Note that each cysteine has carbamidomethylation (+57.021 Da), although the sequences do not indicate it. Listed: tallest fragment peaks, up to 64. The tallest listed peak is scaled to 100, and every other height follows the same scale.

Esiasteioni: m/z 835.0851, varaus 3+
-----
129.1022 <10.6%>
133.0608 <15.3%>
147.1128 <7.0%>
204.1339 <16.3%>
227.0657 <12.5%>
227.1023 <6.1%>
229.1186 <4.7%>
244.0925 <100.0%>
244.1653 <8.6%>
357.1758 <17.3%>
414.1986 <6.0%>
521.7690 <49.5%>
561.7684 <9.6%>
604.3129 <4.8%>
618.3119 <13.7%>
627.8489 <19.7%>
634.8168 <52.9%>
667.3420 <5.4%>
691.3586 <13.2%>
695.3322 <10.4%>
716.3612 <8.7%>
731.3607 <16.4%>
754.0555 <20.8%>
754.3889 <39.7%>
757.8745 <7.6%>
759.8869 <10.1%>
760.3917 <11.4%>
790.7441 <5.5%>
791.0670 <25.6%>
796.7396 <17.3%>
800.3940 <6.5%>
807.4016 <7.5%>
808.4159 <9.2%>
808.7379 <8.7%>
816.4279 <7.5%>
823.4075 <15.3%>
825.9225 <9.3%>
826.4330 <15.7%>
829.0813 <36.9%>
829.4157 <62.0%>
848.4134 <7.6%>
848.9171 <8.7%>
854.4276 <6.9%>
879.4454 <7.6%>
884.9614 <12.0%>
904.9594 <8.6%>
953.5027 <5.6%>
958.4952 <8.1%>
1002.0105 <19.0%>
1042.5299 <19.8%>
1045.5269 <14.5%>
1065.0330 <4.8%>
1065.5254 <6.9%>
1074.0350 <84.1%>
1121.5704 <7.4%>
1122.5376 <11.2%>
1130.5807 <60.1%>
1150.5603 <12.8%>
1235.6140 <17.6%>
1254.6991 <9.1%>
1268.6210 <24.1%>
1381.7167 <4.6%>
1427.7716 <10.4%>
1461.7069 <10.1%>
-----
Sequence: DQLGSSFHLHLPEPHIFQSEGK
Chance of being right: 99%
Could also be: none found
Calculated monoisotopic mass: 2502.2292 Da
Error: +1.7 ppm
Intensity explained: 82%
Bond coverage: 16 of 21
Peak assignments: 129.1022 = y1-H2O; 147.1128 = y1; 204.1339 = y2; 227.0657 = b2-NH3; 227.1023 = PE internal; 244.0925 = b2; 357.1758 = b3; 414.1986 = b4; 521.7690 = y9^2; 561.7684 = b10^2; 618.3119 = b11^2; 634.8168 = y11^2; 691.3586 = y12^2; 695.3322 = y6; 716.3612 = y19^3; 731.3607 = b13^2; 754.0555 = y20^3; 754.3889 = y20^3 iso1; 759.8869 = y13^2; 760.3917 = y13^2 iso1; 796.7396 = y21^3; 808.4159 = y7; 816.4279 = y14^2; 829.0813 = p-H2O^3; 829.4157 = p-NH3^3; 848.4134 = b15^2; 848.9171 = b15^2 iso1; 884.9614 = y15^2; 904.9594 = b16^2; 958.4952 = y16^2; 1002.0105 = y17^2; 1042.5299 = y9; 1045.5269 = y18^2; 1065.0330 = y19-H2O^2; 1065.5254 = y19-NH3^2; 1074.0350 = y19^2; 1121.5704 = y20-H2O^2; 1122.5376 = b10; 1130.5807 = y20^2; 1150.5603 = b20^2; 1235.6140 = b11; 1268.6210 = y11; 1381.7167 = y12; 1461.7069 = b13

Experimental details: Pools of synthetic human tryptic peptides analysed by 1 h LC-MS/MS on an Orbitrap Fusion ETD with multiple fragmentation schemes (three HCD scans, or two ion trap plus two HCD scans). Recorded for this sample: run type: standard. Fragmented by HCD. The sample consists of synthetic peptides.